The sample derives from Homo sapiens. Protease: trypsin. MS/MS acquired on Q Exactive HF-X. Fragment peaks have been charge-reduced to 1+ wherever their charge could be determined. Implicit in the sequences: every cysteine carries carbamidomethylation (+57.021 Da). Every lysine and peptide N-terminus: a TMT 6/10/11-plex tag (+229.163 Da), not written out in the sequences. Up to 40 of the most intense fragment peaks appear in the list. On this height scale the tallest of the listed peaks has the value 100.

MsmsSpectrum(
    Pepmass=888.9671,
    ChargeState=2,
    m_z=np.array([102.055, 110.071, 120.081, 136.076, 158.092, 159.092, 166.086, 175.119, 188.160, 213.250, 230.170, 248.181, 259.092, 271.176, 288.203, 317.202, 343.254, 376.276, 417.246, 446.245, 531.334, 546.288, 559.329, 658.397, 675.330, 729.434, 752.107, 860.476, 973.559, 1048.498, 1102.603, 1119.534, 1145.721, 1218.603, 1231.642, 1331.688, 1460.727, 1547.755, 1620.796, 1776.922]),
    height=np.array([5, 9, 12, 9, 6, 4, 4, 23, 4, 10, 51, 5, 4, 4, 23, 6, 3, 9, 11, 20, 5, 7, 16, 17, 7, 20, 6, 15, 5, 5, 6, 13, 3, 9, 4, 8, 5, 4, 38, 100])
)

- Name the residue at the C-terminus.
  Arginine (R).

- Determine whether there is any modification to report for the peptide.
  No, there is none to report.

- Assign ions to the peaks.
  102.055  immonium E
158.092  y1-NH3
175.119  y1
230.170  intact tag
259.092  int EE
271.176  y2-NH3
288.203  y2
317.202  b1
417.246  y3
446.245  b2
531.334  a3
546.288  y4
559.329  b3
658.397  b4
675.330  y5
729.434  b5
860.476  b6
973.559  b7
1048.498  y8
1102.603  b8
1119.534  y9
1218.603  y10
1231.642  b9
1331.688  y11
1460.727  y12
1776.922  parent

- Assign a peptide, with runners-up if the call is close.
  1. SELVAMLEEEELR - 99%

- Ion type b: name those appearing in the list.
  b1, b2, b3, b4, b5, b6, b7, b8 and b9.